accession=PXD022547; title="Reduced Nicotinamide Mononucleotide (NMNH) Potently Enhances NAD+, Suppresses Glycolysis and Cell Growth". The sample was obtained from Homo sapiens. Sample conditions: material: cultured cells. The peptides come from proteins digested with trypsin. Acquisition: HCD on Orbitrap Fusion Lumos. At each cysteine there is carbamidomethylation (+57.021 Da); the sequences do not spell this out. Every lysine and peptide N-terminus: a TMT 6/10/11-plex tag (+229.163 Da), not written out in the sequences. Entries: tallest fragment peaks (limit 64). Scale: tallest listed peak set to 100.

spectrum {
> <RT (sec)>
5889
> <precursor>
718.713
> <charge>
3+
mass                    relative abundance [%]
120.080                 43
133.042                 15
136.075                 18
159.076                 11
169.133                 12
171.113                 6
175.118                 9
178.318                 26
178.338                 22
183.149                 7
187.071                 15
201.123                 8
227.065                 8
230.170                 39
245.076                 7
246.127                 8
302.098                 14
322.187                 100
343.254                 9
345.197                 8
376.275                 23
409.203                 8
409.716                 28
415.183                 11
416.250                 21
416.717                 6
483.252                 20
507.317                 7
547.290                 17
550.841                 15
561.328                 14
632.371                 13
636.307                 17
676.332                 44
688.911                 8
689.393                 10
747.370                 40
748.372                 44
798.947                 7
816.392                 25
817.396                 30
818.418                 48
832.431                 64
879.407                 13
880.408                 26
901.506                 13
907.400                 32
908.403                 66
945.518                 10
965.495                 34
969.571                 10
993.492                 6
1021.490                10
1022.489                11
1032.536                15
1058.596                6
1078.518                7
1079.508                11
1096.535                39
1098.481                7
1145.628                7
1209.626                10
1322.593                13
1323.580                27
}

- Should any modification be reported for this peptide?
  Yes, oxidation on M3 and deamidation on N15.

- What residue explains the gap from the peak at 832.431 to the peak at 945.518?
  Gap of 113.087 observed, consistent with residue mass 113.084 for leucine or isoleucine (L/I).

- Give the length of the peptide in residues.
  17 residues in total.

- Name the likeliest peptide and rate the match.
  LAM(+15.99)QEFMILPVGAAN(+0.98)FR [0.95]

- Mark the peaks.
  {"y1+": 175.118, "y2+": 322.187, "y6+": 636.307, "y8+": 832.431, "y8++": 416.717, "y9+": 945.518, "y10+": 1058.596, "b1+": 343.254, "b3+": 561.328, "b4+": 689.393, "b5+": 818.418, "b6+": 965.495, "b7+": 1096.535, "b8+": 1209.626, "b7-CH4SO+": 1032.536, "b7-H2O+": 1078.518, "b7-NH3+": 1079.508, "b8-CH4SO+": 1145.628, "imm(F)": 120.080, "cleaved tag": 230.170}